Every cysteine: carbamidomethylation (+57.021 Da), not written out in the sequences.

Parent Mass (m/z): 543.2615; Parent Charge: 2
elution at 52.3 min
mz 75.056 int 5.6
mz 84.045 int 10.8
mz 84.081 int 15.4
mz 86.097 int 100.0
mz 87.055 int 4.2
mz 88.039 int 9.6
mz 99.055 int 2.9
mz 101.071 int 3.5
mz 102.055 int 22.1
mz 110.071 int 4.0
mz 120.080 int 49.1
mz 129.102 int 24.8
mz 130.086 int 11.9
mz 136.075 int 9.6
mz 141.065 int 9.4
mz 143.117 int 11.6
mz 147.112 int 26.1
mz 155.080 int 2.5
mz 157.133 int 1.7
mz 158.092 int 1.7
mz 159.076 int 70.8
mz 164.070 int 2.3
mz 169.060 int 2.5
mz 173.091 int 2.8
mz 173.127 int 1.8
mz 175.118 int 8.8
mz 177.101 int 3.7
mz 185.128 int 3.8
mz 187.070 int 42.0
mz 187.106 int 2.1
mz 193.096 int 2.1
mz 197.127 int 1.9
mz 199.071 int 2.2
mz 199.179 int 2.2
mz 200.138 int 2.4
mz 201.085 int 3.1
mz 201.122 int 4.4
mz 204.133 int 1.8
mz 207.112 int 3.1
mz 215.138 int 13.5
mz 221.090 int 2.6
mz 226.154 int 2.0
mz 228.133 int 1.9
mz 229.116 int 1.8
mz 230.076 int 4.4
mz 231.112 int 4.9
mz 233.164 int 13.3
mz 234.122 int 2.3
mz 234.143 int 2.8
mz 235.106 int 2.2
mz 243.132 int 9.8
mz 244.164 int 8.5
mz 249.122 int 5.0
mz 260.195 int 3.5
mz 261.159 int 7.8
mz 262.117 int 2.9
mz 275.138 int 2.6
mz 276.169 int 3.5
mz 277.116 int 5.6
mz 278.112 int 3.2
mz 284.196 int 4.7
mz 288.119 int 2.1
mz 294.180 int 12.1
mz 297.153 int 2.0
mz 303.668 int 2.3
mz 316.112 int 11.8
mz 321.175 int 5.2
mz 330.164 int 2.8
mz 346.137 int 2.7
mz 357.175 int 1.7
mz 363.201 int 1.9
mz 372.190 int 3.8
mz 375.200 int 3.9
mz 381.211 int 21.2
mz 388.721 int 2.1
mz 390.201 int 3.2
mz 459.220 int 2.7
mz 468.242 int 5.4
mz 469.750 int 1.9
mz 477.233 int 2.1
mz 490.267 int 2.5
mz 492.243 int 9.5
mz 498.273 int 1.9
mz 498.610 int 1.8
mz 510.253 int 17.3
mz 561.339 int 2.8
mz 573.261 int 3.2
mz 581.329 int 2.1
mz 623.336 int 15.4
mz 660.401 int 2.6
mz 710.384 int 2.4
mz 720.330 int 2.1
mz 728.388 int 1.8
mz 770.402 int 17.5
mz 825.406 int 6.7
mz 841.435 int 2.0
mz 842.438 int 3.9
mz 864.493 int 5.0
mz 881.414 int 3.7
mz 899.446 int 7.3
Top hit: DAEFIESFK (very high)
Monoisotopic mass: 1084.5077 Da | Precursor mass error: +0.7 ppm | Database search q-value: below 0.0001 | Source protein: Argininosuccinate synthase (PTTT1_LOCUS7083, A0A8J9SPG7) | Protein's organism: Phaeodactylum tricornutum
Annotation:
84.045  immonium E-H2O
84.081  immonium K-NH3
86.097  immonium L/I
88.039  a1
102.055  immonium E
120.080  immonium F
129.102  y1-H2O
130.086  y1-NH3
147.112  y1
159.076  a2
169.060  b2-H2O
173.091  internal-AE-CO
187.070  b2
201.085  internal-AE
207.112  internal-SF-CO
215.138  internal-IE-CO
233.164  internal-FI-CO
235.106  internal-SF
243.132  internal-IE
249.122  internal-EF-CO
261.159  internal-FI
276.169  y2-H2O
277.116  internal-EF
288.119  a3
294.180  y2
316.112  b3
330.164  internal-IES
363.201  y3-H2O
372.190  internal-EFI-H2O
381.211  y3
390.201  internal-EFI
477.233  y8-NH3^2+
492.243  y4-H2O
510.253  y4
623.336  y5
770.402  y6
899.446  y7

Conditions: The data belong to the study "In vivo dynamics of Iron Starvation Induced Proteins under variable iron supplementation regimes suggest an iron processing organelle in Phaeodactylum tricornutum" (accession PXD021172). Sampled organism(s): Phaeodactylum tricornutum. Protease for the digest: trypsin. Spectra were acquired on Q Exactive Plus.